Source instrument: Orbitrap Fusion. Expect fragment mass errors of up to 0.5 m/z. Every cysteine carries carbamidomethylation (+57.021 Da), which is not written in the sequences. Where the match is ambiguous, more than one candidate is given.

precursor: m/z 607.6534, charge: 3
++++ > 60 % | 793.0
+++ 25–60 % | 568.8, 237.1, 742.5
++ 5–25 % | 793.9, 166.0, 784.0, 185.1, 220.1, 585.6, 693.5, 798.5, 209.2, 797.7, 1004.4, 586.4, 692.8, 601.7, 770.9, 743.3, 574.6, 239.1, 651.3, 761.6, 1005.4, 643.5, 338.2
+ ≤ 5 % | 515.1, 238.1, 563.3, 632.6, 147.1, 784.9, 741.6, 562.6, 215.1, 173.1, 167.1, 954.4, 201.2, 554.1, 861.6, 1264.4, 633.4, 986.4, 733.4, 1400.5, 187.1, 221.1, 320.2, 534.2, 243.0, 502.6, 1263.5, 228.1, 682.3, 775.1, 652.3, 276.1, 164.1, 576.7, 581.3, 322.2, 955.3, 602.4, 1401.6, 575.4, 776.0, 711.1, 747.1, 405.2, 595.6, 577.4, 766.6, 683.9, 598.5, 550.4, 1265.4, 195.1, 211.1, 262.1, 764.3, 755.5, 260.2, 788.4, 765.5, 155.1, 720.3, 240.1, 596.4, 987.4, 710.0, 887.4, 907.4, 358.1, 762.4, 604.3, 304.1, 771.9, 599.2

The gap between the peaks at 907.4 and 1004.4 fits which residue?
Spacing 97.0 -> proline (P), residue mass 97.1.

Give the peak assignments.
185.1: y1 | 322.2: y2 | 907.4: y7 | 1004.4: y8 | 643.5: y10++ | 692.8: y11++ | 742.5: y12++ | 793.0: y13++ | 861.6: y14++ | 237.1: b2 | 338.2: b3 | 405.2: y3-H2O | 986.4: y8-H2O | 784.0: y13-H2O++ | 568.8: y14-H2O+++ | 220.1: b2-NH3 | 320.2: b3-H2O | 209.2: a2 | 585.6: y9++ or b10++ | 601.7: precursor-H2O+++ | 987.4: y8-H2O 13C | 1005.4: y8 13C

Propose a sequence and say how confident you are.
VHTVVDR(+10.01)PQQPMTHR(+10.01) [0.99]

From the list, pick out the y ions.
y1, y2, y7, y8, y10, y11, y12, y13 and y14.

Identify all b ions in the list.
b2 and b3.

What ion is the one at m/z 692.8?
Identity of m/z 692.8: y11++ - the last 11 residues (VDRPQQPMTHR), charge 2+.

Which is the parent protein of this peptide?
BAG family molecular chaperone regulator 3 (BAG3, O95817), residues 295 to 309.